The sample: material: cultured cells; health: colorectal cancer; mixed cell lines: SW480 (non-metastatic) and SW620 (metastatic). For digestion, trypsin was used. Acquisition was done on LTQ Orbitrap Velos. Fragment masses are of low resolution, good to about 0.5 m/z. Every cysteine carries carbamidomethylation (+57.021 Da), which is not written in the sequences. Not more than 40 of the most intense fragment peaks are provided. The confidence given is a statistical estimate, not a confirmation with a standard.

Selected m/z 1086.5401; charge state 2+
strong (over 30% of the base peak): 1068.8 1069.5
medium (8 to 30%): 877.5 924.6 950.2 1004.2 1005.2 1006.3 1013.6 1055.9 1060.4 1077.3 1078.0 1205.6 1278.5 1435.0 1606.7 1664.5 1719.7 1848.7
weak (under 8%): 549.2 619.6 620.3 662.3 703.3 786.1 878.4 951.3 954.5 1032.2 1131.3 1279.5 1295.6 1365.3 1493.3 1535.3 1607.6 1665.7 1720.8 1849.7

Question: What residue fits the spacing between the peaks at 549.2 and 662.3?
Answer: Difference 113.1, in line with leucine or isoleucine (L/I) (residue mass 113.1).

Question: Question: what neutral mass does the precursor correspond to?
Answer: That works out to 2171.066 Da: (m/z − 1.00728) × 2.

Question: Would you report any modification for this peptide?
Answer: No modifications to list.

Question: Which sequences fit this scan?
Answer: QHLEETTQKAESQLLECK
Reliability: 0.99

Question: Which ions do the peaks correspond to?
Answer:
mz,ion
549.2,y4
620.3,b5-NH3
662.3,y5
877.5,y7
878.4,y7 isotope
924.6,b16-H2O++
950.2,b8-NH3
951.3,b8-NH3 isotope
1013.6,b17++ or y17-H2O++
1060.4,y9-NH3
1205.6,y10
1278.5,b11-NH3
1279.5,b11-NH3 isotope
1295.6,b11
1435.0,y12
1606.7,b14-NH3
1607.6,b14-NH3 isotope
1664.5,y14
1665.7,y14 isotope
1719.7,b15-NH3
1720.8,b15-NH3 isotope

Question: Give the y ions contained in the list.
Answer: y4, y5, y7, y10, y12 and y14.